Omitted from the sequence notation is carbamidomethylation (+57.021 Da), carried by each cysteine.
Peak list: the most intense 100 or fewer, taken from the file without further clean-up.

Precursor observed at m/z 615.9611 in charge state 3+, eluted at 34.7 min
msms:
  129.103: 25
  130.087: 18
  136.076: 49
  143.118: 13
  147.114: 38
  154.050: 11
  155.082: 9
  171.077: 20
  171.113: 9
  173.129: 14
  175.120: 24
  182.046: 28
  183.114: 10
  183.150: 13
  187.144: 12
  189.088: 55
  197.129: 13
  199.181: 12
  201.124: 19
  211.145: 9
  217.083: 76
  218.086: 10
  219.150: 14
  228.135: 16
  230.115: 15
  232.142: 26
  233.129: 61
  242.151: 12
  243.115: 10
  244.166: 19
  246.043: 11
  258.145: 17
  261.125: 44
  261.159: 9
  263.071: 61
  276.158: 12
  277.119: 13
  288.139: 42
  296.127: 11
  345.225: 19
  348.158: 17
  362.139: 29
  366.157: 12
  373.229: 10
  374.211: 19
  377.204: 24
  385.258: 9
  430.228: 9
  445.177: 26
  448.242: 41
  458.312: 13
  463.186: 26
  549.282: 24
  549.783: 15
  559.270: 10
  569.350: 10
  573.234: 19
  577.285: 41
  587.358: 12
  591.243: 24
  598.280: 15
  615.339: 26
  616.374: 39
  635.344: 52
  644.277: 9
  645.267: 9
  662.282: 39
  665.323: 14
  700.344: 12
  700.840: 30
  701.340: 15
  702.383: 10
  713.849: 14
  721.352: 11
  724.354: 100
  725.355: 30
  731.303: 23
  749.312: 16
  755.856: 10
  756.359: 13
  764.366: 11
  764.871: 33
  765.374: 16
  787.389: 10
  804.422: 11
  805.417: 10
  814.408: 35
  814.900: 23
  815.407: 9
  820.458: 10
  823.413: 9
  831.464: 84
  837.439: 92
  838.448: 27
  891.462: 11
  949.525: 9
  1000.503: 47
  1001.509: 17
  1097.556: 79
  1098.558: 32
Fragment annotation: 147.11 (y1); 276.16 (y2); 377.20 (y3); 448.24 (y4); 577.29 (y5); 724.35 (y6); 837.44 (y7); 1000.50 (y8); 1097.56 (y9); 549.28 (y9(2+)); 263.07 (b2); 362.14 (b3); 463.19 (b4); 591.24 (b5); 662.28 (b6); 749.31 (b7); 129.10 (y1-18); 130.09 (y1-17); 258.15 (y2-18); 430.23 (y4-18); 559.27 (y5-18); 445.18 (b4-18); 573.23 (b5-18); 644.28 (b6-18); 731.30 (b7-18); 173.13 (internal-VT-28); 183.11 (internal-VT-18); 201.12 (internal-VT); 230.12 (internal-TQ); 233.13 (internal-PY-28); 261.13 (internal-PY); 261.16 (internal-LF); 277.12 (internal-FE); 348.16 (internal-M(ox)VT); 374.21 (internal-PYL); 136.08 (imm. Y); 549.78 (y9(2+) 13C); 725.36 (y6 13C); 838.45 (y7 13C); 1001.51 (y8 13C); 1098.56 (y9 13C)
Match: DM(ox)VTQASPYLFEATEK 0.99
Modified residues: oxidation on M2
Elemental formula: C81H124N18O29S
Error: +6.1 ppm
Matched intensity: 53%
Cleavages seen: 14 of 15
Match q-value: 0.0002

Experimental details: The biological source of the sample is Equus caballus. The study asks how the protein composition of airway mucus changes in equine asthma. Mucus was isolated from bronchoalveolar lavage fluid of healthy horses and of horses with mild to moderate or severe asthma, mostly in technical triplicate, and quantified by label-free proteomics. Conditions of this sample: material: airway mucus from bronchoalveolar lavage fluid; extract: Alcian Blue precipitated mucus pellet, FASP tryptic digest. Proteins were subjected to digestion with trypsin. Note that the data were acquired on Q Exactive HF with HCD fragmentation.